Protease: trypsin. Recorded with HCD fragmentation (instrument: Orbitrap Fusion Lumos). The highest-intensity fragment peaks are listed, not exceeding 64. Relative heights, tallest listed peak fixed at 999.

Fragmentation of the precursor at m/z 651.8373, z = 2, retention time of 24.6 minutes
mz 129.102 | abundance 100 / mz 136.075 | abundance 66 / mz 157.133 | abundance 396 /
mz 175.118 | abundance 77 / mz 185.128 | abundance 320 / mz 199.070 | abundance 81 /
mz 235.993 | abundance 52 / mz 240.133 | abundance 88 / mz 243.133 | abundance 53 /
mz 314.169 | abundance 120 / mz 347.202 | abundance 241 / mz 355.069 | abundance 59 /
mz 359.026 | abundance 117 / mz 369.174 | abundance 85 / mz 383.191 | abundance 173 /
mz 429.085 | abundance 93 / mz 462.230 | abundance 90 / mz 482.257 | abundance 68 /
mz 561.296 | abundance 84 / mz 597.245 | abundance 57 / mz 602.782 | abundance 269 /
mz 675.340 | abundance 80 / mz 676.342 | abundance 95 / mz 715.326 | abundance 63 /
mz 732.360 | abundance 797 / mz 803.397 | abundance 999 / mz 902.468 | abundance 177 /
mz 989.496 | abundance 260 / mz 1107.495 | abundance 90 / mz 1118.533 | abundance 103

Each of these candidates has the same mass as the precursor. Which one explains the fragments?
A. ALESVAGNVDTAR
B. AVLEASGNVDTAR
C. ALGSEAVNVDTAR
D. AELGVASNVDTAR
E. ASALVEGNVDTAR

Option A: ALESVAGNVDTAR.

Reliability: 99%
Fragment ions: [(803.397, "y8"), (732.360, "y7"), (157.133, "a2"), (185.128, "b2"), (989.496, "y10"), (347.202, "y3"), (902.468, "y9"), (383.191, "b4-H2O"), (314.169, "b3"), (1118.533, "y11"), (462.230, "y4"), (561.296, "y5"), (675.340, "y6"), (175.118, "y1"), (482.257, "b5-H2O"), (243.133, "int(LE)")]